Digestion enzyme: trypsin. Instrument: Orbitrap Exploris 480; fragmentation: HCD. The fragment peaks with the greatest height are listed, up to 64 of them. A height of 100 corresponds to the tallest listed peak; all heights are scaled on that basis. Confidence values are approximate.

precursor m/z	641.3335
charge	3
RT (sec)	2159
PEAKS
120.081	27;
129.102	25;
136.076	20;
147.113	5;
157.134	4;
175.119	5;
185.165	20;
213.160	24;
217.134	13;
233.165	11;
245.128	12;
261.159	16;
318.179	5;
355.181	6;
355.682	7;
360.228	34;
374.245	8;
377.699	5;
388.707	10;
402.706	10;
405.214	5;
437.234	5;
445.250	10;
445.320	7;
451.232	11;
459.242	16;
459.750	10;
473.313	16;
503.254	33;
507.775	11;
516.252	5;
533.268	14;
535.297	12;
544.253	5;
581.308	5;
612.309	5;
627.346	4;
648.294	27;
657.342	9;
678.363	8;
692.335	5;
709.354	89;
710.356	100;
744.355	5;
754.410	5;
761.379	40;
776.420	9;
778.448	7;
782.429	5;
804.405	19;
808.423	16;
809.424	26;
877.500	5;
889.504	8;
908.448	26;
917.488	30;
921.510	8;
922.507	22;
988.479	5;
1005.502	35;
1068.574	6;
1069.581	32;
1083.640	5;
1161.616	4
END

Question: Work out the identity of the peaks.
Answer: y1 147.113; y3 318.179; y5 533.268; y6 648.294; y7 761.379; y8 908.448; y9 1005.502; y9^2+ 503.254; b4 544.253; b5 657.342; b6 804.405; b6^2+ 402.706; b7 917.488; b8^2+ 507.775; b9 1161.616; b9^2+ 581.308; y1-H2O 129.102; y7-NH3 744.355; y9-NH3 988.479; int LFL 374.245; imm F 120.081; imm Y 136.076

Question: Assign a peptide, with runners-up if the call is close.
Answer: YKDHLFLPFLDNTNGK - firm, 99%
Likely interfering peptide: VLFLVPWHNR/2 at m/z 640.87, with y1 175.119; b2 213.160; b3 360.228; b4 473.313; y5 709.354; y6 808.423; y7 921.510; y8 1068.574